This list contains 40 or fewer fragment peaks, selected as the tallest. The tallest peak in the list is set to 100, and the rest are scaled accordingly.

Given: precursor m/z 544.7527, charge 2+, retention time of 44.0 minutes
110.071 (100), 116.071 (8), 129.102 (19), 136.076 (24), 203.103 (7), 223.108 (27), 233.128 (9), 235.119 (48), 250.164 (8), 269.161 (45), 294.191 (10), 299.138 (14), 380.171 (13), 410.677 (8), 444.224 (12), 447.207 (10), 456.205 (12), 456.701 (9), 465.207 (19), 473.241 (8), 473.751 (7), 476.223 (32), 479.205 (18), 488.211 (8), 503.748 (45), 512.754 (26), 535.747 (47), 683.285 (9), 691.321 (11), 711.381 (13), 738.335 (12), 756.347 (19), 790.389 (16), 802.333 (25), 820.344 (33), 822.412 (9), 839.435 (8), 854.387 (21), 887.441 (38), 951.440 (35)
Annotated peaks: 110.07 -> imm. H, 136.08 -> imm. Y, 235.12 -> b2, 269.16 -> y2, 380.17 -> b3-H2O, 410.68 -> b6^2+, 444.22 -> y7-CH4SO^2+, 476.22 -> y7^2+, 479.21 -> b7^2+, 512.75 -> parent-CH4SO^2+, 535.75 -> parent-H2O^2+, 683.29 -> PYM(ox)FQ internal, 691.32 -> y5, 756.35 -> b6-CH4SO, 790.39 -> y6-CH4SO, 802.33 -> b6-H2O, 820.34 -> b6, 854.39 -> y6, 887.44 -> y7-CH4SO, 951.44 -> y7
Peptide: HPYM(ox)FQHI, very strong
Elemental formula: C51H69N13O12S | Theoretical neutral mass: 1087.4909 Da | Backbone bonds with an ion: 5 of 7 | Order taken from the database: M4-Q6

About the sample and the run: Source organism: Homo sapiens. Experimental condition: extract: HLA-I bound peptides (immunoprecipitation). Keep in mind that nobody digested this sample with a protease before measuring it. Spectra from Orbitrap Fusion Lumos, fragmentation method HCD.